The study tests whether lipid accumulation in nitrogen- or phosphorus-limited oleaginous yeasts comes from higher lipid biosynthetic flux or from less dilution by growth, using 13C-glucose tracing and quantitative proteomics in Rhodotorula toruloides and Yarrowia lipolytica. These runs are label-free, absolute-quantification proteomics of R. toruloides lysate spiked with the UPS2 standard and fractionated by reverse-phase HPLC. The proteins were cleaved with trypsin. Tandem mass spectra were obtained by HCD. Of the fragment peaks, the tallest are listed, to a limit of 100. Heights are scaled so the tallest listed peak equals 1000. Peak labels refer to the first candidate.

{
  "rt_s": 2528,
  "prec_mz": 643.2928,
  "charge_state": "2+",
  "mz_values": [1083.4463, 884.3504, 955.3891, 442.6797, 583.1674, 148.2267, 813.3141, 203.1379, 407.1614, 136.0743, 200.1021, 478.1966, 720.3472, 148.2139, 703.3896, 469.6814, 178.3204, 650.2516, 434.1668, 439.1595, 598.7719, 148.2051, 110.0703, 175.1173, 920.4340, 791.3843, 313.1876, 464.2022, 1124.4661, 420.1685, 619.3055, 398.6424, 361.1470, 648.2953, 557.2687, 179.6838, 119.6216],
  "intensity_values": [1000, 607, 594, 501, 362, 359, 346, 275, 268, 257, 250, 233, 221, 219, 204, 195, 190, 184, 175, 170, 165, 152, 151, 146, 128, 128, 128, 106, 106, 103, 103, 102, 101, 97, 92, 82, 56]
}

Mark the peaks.
  203.1379 y2
  439.1595 b4
  650.2516 b6
  813.3141 b7
  407.1614 b7++
  884.3504 b8
  442.6797 b8++
  955.3891 b9
  478.1966 b9++
  1083.4463 b10
  598.7719 b11++
  313.1876 y3-H2O
  619.3055 y6-NH3
  434.1668 b8-NH3++
  469.6814 b9-NH3++
  200.1021 internal AQ
  110.0703 imm. H
  136.0743 imm. Y

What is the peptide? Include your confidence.
DAHDPNYAAQLA (99%)

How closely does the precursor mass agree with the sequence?
That is an error of -1.9 ppm, since the calculated m/z is 643.2940.

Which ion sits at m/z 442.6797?
The peak at m/z 442.6797 is the ion b8++, which here means the first 8 residues (DAHDPNYA), charge 2+.

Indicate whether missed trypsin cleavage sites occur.
No missed cleavages.

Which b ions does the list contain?
b4, b6, b7, b8, b9, b10 and b11.